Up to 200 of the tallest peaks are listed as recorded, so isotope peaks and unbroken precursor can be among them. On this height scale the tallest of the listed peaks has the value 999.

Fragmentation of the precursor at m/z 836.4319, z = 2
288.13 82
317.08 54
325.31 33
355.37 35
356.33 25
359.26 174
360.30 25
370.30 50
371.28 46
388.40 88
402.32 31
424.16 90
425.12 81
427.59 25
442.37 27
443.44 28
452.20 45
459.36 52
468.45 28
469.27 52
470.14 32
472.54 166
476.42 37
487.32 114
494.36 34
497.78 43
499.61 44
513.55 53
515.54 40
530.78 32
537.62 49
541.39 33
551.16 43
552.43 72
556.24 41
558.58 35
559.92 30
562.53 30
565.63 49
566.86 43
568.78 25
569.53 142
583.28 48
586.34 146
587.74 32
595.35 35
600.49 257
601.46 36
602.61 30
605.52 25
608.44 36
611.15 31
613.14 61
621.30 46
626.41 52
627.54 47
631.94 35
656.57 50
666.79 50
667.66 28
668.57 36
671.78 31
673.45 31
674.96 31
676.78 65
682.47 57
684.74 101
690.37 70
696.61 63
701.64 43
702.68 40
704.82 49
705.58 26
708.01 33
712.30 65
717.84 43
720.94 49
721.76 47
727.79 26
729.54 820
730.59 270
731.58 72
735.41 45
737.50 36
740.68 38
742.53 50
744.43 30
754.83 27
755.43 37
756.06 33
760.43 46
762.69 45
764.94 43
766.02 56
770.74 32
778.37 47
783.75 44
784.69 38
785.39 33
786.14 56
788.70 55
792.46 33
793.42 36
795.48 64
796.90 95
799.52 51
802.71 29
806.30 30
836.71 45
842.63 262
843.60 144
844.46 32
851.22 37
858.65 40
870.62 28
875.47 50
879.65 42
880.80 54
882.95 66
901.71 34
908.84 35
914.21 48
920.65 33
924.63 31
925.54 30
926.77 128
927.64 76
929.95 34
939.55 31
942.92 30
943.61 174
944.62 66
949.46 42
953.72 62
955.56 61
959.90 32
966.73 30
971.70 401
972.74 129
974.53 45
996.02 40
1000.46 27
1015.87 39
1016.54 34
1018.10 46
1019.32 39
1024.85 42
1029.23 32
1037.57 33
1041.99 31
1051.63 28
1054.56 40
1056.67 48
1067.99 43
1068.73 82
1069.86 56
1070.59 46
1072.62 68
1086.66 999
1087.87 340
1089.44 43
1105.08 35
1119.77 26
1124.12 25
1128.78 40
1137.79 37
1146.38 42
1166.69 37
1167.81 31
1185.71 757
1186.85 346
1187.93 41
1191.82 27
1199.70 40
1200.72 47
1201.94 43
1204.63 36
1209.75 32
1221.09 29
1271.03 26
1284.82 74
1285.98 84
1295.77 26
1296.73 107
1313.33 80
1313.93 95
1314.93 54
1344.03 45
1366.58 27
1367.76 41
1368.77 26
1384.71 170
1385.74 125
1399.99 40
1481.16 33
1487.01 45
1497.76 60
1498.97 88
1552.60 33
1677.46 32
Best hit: ANSDVVDEIEQLALR
Est. probability: 99%
Next best: n/a
Mods: none | Elemental formula: C70H118N20O27 | Matched intensity: 46% | Bonds covered: 11 of 14 | Neutral mass: 1670.849 Da
What each peak is: 288.13 [y2]; 359.26 [y3]; 472.54 [y4]; 600.49 [y5]; 729.54 [y6]; 842.63 [y7]; 971.70 [y8]; 1086.66 [y9]; 1185.71 [y10]; 1284.82 [y11]; 388.40 [b4]; 487.32 [b5]; 586.34 [b6]; 943.61 [b9]; 1072.62 [b10]; 1200.72 [b11]; 1384.71 [b13]; 1497.76 [b14]; 1068.73 [y9-H2O]; 370.30 [b4-H2O]; 469.27 [b5-H2O]; 1054.56 [b10-H2O]; 1296.73 [b12-NH3]; 1367.76 [b13-NH3]; 459.36 [a5]; 601.46 [y5 isotope]; 730.59 [y6 isotope]; 843.60 [y7 isotope]; 944.62 [b9 isotope]; 972.74 [y8 isotope]; 1069.86 [y9-H2O isotope]; 1186.85 [y10 isotope]; 1368.77 [b13-NH3 isotope]; 1385.74 [b13 isotope]

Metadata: Species listed for the study: Triticum aestivum and [Pennisetum] glaucum subsp. monodii. For digestion, trypsin was used. The mass spectrometer used was LTQ Orbitrap Elite, with CID as the fragmentation method. Low-resolution MS/MS; allow 0.5 m/z on fragment masses.